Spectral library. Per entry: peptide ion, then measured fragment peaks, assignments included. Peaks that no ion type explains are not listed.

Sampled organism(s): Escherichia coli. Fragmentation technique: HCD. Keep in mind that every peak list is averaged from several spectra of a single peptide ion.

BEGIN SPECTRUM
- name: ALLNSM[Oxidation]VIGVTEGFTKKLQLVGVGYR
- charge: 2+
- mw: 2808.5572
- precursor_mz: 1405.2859
136.0757  233 Imm-Y
157.1335  585 a2
175.1188  420 y1
185.1283  650 b2
228.1341  240 int(LN)
298.2124  121 b3
395.2014  124 y3
551.2942  264 y5
763.4506  158 y7
783.4595  143 y14^2
891.5019  212 y8
898.5156  561 y16^2
948.0336  177 y17^2
976.5511  999 y18^2
1004.5923  318 y9
1033.0919  999 y19^2
1082.6292  576 y20^2
1097.5945  158 b11-18
1132.6992  156 y10
1260.7947  122 y11
1361.8336  192 y12
1565.9313  198 y14
1796.0099  216 y16
END SPECTRUM
Confidence: very high

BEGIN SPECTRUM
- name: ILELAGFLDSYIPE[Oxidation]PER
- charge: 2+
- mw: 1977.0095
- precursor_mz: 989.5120
136.0756  300 Imm-Y
175.1190  615 y1
199.1806  617 a2
227.1754  862 b2
242.1503  236 int(LAG)
276.1345  124 int(AGF)
304.1629  111 y2
314.1721  199 int(ELA)
356.2185  999 b3
401.2131  205 y3
427.2563  404 int(LELA)
469.3055  125 b4
597.3569  144 b6
625.2995  377 y5-18
626.2927  130 y5-18 isotope
643.3067  673 y5
744.4332  291 b7
756.3923  155 y6
980.5133  116 p-18^2
1381.6667  207 y11
1622.8104  148 y14
END SPECTRUM
Confidence: very high

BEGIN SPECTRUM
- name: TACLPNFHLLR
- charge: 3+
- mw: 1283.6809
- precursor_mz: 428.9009
110.0718  450 Imm-H
120.0809  327 Imm-F
145.0972  999 a2
155.0815  72 b2-18
173.0924  351 b2
175.1192  318 y1
183.1492  167 int(LP-28)
189.1058  366 int(CL-28)
211.1453  63 int(LP)
212.1033  304 int(PN)
217.1001  38 int(CL)
251.1504  59 int(HL)
269.6760  42 y4^2
276.1010  40 b3
288.2036  92 y2
400.2299  66 y6^2
401.2878  100 y3
440.2465  52 y7-17^2
448.7586  447 y7^2
538.3463  181 y4
685.4164  256 y5
799.4573  263 y6
896.5117  397 y7
END SPECTRUM
Confidence: very high

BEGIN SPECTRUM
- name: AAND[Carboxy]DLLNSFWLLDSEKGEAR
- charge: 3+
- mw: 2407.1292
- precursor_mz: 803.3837
175.1205  323 y1
186.0900  448 int(AN)
199.1821  112 int(LL-28)
202.0838  126 int(NS)
227.1769  101 int(LL)
228.1358  140 int(LN)
246.1582  429 y2
257.1261  133 b3
345.1069  341 int(AND[Carboxy])
349.1532  179 int(NSF)
399.1170  314 b4-17
416.1444  330 b4
432.2234  269 y4
502.7568  100 y9^2
513.1602  144 b5-18
559.2981  128 y10^2
560.3199  258 y5
652.3404  242 y11^2
689.3573  116 y6
725.8730  198 y12^2
769.3904  342 y13^2
776.3953  561 y7
826.4134  725 y14^2
882.9552  619 y15^2
891.4217  811 y8
939.5007  228 y16^2
988.4932  103 y17-17^2
997.0128  183 y17^2
1004.5062  999 y9
1117.5919  830 y10
1303.6748  711 y11
1450.7410  232 y12
1537.7778  206 y13
1651.8174  209 y14
END SPECTRUM
Confidence: very high